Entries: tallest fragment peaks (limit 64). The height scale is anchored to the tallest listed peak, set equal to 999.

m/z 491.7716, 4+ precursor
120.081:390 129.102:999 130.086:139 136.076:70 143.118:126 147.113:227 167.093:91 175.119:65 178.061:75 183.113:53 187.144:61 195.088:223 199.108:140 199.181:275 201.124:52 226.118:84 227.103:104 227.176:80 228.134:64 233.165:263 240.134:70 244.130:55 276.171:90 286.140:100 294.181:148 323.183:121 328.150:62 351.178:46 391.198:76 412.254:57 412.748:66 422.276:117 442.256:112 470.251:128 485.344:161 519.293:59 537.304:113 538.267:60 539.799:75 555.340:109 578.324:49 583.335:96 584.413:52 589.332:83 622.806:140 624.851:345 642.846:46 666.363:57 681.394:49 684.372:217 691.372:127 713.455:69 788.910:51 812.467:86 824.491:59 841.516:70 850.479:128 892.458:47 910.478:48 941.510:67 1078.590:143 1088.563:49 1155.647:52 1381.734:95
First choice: LFKGHPETLEKFDKFK, 99%
PTMs: none
Elemental formula: C94H142N22O24
Calculated monoisotopic mass: 1963.0567 Da
Share of listed intensity explained: 53%
Protein: Myoglobin (MB, P02144)
Location: 33-48
Observed mass: 1963.057 Da
Ions assigned: 120.081 -> Imm-F; 129.102 -> y1-H2O; 130.086 -> y1-NH3; 147.113 -> y1; 233.165 -> a2; 276.171 -> y2-H2O; 294.181 -> y2; 323.183 -> int KGH; 328.150 -> int PET; 391.198 -> int KFD; 422.276 -> y3; 470.251 -> int FKGH; 519.293 -> y4-H2O; 537.304 -> y4; 538.267 -> int FDKF; 555.340 -> a5; 578.324 -> y9 2+; 583.335 -> b5; 642.846 -> y10 2+; 666.363 -> y5-H2O; 684.372 -> y5; 691.372 -> y11 2+; 812.467 -> y6; 910.478 -> b8; 941.510 -> y7; 1155.647 -> y9; 1381.734 -> y11

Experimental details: Sample species: Homo sapiens. Sample conditions: clinical group: histologically normal; time: fetal; material: heart; extract: basic reversed-phase peptide fractionation; method: basic reversed-phase fractionation, LTQ Orbitrap Elite; fraction: 22. The proteins underwent trypsin digestion. Spectra were acquired by HCD fragmentation.